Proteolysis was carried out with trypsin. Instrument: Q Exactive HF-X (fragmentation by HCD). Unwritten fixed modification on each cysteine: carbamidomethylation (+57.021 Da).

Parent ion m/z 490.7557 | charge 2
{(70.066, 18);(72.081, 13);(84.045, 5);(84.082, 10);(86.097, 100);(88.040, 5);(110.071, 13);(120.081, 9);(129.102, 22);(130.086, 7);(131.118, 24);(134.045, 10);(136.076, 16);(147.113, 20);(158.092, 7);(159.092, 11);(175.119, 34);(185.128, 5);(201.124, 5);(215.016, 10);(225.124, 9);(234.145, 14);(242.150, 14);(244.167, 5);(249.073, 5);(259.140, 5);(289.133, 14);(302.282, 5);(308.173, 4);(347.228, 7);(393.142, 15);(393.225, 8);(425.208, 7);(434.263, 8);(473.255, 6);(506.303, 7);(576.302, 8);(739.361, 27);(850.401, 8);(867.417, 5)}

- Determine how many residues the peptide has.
  Peptide length = 8 residues.

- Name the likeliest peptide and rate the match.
  IQYNDISK (99%)

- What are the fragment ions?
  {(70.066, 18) [n/a];(72.081, 13) [n/a];(84.045, 5) [imm. Q-NH3];(84.082, 10) [imm. K-NH3];(86.097, 100) [imm. L/I];(88.040, 5) [imm. D];(110.071, 13) [n/a];(120.081, 9) [n/a];(129.102, 22) [y1-H2O];(130.086, 7) [y1-NH3];(131.118, 24) [n/a];(134.045, 10) [n/a];(136.076, 16) [imm. Y];(147.113, 20) [y1];(158.092, 7) [n/a];(159.092, 11) [n/a];(175.119, 34) [n/a];(185.128, 5) [n/a];(201.124, 5) [int(IS)];(215.016, 10) [n/a];(225.124, 9) [b2-NH3];(234.145, 14) [y2];(242.150, 14) [b2];(244.167, 5) [n/a];(249.073, 5) [n/a];(259.140, 5) [n/a];(289.133, 14) [n/a];(302.282, 5) [n/a];(308.173, 4) [n/a];(347.228, 7) [y3];(393.142, 15) [int(YND)];(393.225, 8) [n/a];(425.208, 7) [y7-H2O++];(434.263, 8) [n/a];(473.255, 6) [n/a];(506.303, 7) [n/a];(576.302, 8) [y5];(739.361, 27) [y6];(850.401, 8) [y7-NH3];(867.417, 5) [y7]}

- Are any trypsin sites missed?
  No missed cleavages.

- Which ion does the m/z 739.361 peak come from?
  The peak at m/z 739.361 is y6: the last 6 residues (YNDISK), charge 1+.